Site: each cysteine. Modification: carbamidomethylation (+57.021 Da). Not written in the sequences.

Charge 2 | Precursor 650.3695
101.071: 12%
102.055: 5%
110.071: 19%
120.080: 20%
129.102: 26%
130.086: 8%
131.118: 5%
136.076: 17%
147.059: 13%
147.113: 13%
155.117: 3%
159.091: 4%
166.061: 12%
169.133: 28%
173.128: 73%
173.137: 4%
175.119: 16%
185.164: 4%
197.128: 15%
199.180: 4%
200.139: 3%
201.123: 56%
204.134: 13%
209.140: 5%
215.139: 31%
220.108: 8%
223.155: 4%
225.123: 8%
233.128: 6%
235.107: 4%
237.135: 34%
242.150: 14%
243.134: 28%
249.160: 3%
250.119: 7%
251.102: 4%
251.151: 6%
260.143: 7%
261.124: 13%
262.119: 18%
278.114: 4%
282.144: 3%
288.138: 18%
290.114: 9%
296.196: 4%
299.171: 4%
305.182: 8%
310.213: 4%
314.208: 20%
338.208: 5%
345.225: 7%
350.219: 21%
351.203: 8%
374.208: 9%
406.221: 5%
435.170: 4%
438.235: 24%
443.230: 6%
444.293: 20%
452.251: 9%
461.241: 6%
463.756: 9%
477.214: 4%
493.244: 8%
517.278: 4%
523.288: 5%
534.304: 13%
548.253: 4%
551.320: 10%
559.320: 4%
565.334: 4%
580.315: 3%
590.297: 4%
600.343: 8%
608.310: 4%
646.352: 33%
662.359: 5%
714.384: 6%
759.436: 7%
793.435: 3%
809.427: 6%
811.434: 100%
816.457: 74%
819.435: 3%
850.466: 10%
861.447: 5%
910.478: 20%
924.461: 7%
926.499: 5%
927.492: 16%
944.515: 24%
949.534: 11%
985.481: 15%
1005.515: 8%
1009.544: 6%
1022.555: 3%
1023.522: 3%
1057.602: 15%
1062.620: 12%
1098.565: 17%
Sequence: ELLQGISDVGIR - 0.99
Modified residues: none
Elemental formula: C56H98N16O19
Theoretical neutral mass: 1298.7194 Da
Error: +3.9 ppm
Explained intensity: 26%
Order taken from the database: E1-L2, G10-I11
Matched peaks: 816.457 (y8), 646.352 (y6), 215.139 (a2), 243.134 (b2), 944.515 (y9), 444.293 (y4), 927.492 (y9-NH3), 175.119 (y1), 1057.602 (y10), 101.071 (imm(Q)), 463.756 (y9-H2O(2+)), 225.123 (b2-H2O), 759.436 (y7), 345.225 (y3), 523.288 (b5-H2O), 338.208 (b3-H2O), 102.055 (a1), 926.499 (y9-H2O), 299.171 (int LQG), 559.320 (y5)

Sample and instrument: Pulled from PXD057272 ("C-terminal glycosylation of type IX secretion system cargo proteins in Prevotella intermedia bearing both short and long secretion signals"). The sample was taken from Prevotella intermedia ATCC 25611 = DSM 20706. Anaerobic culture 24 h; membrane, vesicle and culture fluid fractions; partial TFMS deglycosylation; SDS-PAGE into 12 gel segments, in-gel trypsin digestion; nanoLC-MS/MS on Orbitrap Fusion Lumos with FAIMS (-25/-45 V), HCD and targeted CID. The sample: strain: ATCC 25611; medium: brain-heart infusion and tryptic soy broth with hemin, vitamin K and cysteine; time: 24 h growth. Digestion protease: trypsin. Source instrument: Orbitrap Fusion Lumos.